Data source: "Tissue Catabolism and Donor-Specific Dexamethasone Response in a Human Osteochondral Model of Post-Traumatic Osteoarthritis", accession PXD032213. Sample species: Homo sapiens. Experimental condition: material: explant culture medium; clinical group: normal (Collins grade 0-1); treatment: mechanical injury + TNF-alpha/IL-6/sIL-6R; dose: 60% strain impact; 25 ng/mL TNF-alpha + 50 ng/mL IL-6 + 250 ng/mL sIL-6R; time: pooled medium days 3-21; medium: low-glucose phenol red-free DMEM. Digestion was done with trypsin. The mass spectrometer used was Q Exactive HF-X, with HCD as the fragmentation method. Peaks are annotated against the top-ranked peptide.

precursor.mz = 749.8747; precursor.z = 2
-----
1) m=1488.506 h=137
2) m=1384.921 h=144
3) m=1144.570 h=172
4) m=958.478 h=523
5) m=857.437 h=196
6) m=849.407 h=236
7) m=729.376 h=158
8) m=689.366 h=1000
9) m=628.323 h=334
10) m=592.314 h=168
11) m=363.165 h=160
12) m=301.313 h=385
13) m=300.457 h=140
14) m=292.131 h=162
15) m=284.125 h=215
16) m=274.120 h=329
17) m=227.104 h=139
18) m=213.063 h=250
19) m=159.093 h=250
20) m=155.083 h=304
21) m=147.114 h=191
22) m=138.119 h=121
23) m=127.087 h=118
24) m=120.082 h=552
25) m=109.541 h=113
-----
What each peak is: 127.087 a2 | 155.083 b2 | 284.125 b3 | 628.323 y5 | 729.376 y6 | 857.437 y7 | 958.478 y8 | 1144.570 y10
Peptide matches:
  GPEASVTQTPVC(+57.02)PR (near certain, 99%)
Mods: carbamidomethylation on C12 | Calculated mass: 1497.7246 Da | Mass error: +6.8 ppm | Matched intensity: 31% | Bond coverage: 7 of 13 | Precursor neutral mass: 1497.735 Da
Probable second peptide in the scan: GSFAC(+57.02)QC(+57.02)PPGYQK, charge 2, m/z 750.33; its peaks: 147.114 y1 | 292.131 b3 | 363.165 b4 | 592.314 y5 | 689.366 y6